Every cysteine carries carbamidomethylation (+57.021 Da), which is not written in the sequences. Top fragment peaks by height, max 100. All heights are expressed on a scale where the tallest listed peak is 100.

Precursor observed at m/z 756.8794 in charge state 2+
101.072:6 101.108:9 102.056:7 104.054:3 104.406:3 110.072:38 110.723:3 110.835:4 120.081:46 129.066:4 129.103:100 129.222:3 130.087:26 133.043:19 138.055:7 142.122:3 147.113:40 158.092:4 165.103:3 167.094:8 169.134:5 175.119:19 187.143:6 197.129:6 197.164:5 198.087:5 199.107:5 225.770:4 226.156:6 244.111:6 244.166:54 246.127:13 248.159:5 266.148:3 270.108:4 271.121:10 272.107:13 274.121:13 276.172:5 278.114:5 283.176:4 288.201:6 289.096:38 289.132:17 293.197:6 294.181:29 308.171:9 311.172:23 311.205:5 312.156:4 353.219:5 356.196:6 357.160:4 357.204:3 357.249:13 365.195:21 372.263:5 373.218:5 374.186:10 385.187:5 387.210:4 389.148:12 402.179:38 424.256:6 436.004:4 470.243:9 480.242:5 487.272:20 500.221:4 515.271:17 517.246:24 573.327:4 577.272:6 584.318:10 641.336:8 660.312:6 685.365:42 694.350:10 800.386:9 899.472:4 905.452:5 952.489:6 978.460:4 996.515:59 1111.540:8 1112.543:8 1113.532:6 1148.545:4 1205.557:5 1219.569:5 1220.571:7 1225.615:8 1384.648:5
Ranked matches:
  KCLDPVDTPNPTR, secure
Mods: only the fixed ones; Chemical formula: C63H105N19O22S; Monoisotopic mass: 1511.7402 Da; Share of listed intensity explained: 31%; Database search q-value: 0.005; Termini: one end was not made by the enzyme; Residues the ladder does not order: none
Fragment ions: 101.108 [a1]; 133.043 [Imm-C(cam)]; 158.092 [y1-NH3]; 175.119 [y1]; 271.121 [b2-H2O]; 272.107 [b2-NH3]; 276.172 [y2]; 289.132 [b2]; 312.156 [DPV internal]; 356.196 [y3-NH3]; 373.218 [y3]; 385.187 [b3-NH3]; 389.148 [CLD internal]; 470.243 [y4-NH3]; 487.272 [y4]; 500.221 [b4-NH3]; 517.246 [b4]; 584.318 [y5]; 685.365 [y6]; 800.386 [y7]; 899.472 [y8]; 996.515 [y9]; 1111.540 [y10]; 1112.543 [y10 M+1]; 1113.532 [y10 M+2]; 1219.569 [b11-H2O]; 1220.571 [b11-NH3]; 1384.648 [y12]

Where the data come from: The peptides come from proteins digested with trypsin. Setup: Q Exactive Plus, HCD.